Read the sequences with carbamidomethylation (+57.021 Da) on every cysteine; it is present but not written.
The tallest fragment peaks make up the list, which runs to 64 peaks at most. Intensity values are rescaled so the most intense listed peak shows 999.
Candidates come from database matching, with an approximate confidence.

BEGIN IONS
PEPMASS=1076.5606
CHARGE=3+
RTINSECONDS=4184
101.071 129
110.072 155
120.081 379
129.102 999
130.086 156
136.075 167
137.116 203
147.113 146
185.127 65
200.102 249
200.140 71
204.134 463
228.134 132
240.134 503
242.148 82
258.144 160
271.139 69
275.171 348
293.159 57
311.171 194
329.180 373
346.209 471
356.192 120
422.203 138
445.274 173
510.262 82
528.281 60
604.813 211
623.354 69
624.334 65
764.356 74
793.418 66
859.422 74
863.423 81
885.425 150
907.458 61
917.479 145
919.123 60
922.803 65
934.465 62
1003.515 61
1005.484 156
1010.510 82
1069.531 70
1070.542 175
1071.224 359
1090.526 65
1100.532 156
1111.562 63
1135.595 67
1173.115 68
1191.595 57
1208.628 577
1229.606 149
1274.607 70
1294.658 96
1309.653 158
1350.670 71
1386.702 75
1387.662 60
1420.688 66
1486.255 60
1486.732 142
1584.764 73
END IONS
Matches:
* EKAQALEDLAGFKELFQTPGHTEELVAAGK (prob. 0.90)
Chemical formula: C144H227N37O47; Error: +2.8 ppm; Explained intensity: 73%; Bond coverage: 16 of 29; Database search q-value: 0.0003; Species: Homo sapiens; Order not fixed by the main ion series: E1-K2, Q4-A5, L6-E7, L9-A10, G11-L15, F16-Q17, G20-H21, T22-L25
Annotated peaks: 147.11 [y(1)], 204.13 [y(2)], 275.17 [y(3)], 346.21 [y(4)], 445.27 [y(5)], 917.48 [y(9)], 1111.56 [y(11)], 1208.63 [y(12)], 604.81 [y(12)^2+], 1309.65 [y(13)], 1584.76 [y(15)], 1229.61 [y(23)^2+], 1350.67 [y(25)^2+], 258.14 [b(2)], 329.18 [b(3)], 528.28 [b(5)], 885.43 [b(8)], 1069.53 [b(10)], 1010.51 [b(18)^2+], 129.10 [y(1)-H2O], 130.09 [y(1)-NH3], 1191.60 [y(12)-NH3], 1420.69 [y(14)-NH3], 240.13 [b(2)-H2O], 311.17 [b(3)-H2O], 510.26 [b(5)-H2O], 623.35 [b(6)-H2O], 624.33 [b(6)-NH3], 1070.54 [prec-H2O^3+], 185.13 [internal-AL], 200.10 [internal-AQ], 200.14 [internal-KA], 242.15 [internal-LAG], 271.14 [internal-AQA], 101.07 [imm. Q], 110.07 [imm. H], 120.08 [imm. F]

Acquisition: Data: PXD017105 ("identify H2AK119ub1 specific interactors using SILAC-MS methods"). Species of origin: Homo sapiens. Experimental condition: strain: HEK293T; material: nuclear extract pull-down; extract: mononucleosome pull-down, in-gel digest; bait: H2AK119ub1 mononucleosome and unmodified H2A mononucleosome mixed. The digesting enzyme was trypsin. Spectra from Q Exactive, fragmentation method HCD.